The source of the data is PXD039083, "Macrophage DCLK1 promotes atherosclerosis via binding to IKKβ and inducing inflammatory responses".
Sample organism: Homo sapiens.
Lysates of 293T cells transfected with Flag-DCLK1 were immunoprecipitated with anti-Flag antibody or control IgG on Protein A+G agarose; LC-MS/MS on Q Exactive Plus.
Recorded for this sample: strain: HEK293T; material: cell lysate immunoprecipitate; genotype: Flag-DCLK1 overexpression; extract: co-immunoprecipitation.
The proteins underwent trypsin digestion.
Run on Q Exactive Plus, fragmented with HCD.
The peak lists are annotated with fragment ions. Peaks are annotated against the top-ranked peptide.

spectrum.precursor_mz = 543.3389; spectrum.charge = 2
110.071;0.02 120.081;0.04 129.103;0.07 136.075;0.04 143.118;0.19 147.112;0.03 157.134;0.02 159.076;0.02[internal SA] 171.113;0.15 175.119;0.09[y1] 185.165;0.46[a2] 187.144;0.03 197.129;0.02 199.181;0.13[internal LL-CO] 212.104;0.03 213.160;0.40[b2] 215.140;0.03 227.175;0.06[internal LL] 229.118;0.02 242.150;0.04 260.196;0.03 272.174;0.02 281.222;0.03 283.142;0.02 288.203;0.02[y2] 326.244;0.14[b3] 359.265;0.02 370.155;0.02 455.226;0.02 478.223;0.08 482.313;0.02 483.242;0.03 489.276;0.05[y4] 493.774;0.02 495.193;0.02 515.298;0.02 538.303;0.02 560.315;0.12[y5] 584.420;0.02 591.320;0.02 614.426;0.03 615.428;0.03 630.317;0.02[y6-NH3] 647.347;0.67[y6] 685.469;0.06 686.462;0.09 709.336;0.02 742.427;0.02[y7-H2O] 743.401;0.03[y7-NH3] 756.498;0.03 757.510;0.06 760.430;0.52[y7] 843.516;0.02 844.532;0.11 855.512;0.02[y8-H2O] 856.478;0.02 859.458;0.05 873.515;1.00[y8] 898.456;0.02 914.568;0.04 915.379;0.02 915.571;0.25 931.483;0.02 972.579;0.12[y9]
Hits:
1. IVLLSANSIR (confidence 99%)
PTMs: none; Chemical formula: C48H88N14O14; Monoisotopic mass: 1084.6604 Da; Error: +2.6 ppm; Bonds covered: 8 of 9; From protein: E3 ubiquitin-protein ligase UBR5 (UBR5, O95071); Residues: 424-433; Protein's organism: Homo sapiens; Residues the ladder does not order: N7-S8